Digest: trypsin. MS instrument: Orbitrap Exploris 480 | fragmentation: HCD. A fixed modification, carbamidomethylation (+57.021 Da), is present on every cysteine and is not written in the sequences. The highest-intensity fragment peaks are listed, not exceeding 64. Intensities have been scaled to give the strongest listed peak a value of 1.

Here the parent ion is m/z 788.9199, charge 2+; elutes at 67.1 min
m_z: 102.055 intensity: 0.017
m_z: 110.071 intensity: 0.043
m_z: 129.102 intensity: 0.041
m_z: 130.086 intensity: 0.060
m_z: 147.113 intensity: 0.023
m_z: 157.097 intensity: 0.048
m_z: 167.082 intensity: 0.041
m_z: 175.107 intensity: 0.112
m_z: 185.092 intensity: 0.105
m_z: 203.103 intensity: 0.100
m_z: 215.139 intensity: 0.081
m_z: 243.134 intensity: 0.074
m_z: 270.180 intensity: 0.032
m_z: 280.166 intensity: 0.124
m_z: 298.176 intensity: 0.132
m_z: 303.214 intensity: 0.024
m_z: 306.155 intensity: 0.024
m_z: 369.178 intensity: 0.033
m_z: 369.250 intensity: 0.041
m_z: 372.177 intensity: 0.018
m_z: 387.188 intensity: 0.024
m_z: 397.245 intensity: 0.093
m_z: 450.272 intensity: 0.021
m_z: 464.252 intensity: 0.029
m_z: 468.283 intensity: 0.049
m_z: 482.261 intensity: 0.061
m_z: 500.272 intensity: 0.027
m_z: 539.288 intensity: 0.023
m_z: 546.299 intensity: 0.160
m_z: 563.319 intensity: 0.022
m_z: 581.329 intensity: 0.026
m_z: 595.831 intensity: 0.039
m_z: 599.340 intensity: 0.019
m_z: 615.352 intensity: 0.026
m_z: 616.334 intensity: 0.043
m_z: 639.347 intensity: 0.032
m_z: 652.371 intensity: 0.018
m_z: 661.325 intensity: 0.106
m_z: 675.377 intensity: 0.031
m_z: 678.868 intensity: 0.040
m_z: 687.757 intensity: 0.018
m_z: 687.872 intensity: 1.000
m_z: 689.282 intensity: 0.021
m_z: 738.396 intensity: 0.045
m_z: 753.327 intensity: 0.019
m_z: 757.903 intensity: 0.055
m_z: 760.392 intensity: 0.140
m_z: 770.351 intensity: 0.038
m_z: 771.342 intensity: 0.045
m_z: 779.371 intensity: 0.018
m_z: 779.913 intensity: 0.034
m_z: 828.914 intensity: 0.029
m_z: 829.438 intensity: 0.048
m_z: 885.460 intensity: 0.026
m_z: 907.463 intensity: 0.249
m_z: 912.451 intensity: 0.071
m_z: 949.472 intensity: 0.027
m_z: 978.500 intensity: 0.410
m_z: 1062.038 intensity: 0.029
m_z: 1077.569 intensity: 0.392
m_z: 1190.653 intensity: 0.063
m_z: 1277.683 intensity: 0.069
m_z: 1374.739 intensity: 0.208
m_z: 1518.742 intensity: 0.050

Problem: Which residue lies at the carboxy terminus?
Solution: K = lysine.

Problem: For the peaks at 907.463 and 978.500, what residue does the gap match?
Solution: The gap comes to 71.037. The residue that fits is alanine (A), residue mass 71.037.

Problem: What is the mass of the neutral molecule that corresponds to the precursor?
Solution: Result 1575.825 Da; calc: (m/z − 1.00728) × 2.

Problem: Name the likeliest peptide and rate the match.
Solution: TTPSIVAFVDGGERK
Est. probability: 99%

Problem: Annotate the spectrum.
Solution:
ion	m/z
y1	147.113
y2	303.214
y5	546.299
y6	661.325
y7	760.392
y8	907.463
y9	978.500
y10	1077.569
y10^2	539.288
y11	1190.653
y11^2	595.831
y12	1277.683
y12^2	639.347
y13	1374.739
y13^2	687.872
y14^2	738.396
b2	203.103
b4	387.188
b5	500.272
b6	599.340
y1-18	129.102
y1-17	130.086
y13-18^2	678.868
b2-18	185.092
b4-18	369.178
b5-18	482.261
b6-18	581.329
b7-18	652.371
a2	175.107
p-18^2	779.913
int PSI-18	280.166
int PSI	298.176
int PSIV	397.245
int PSIVA	468.283
int PSIVAF	615.352
Imm-E	102.055

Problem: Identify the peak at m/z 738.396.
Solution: The peak at m/z 738.396 is y14^2: the last 14 residues (TPSIVAFVDGGERK), charge 2+.

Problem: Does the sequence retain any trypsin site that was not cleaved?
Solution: 1; cleavage was missed after R14.

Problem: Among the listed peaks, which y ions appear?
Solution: y1, y2, y5, y6, y7, y8, y9, y10, y11, y12, y13 and y14.

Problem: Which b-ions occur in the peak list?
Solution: b2, b4, b5 and b6.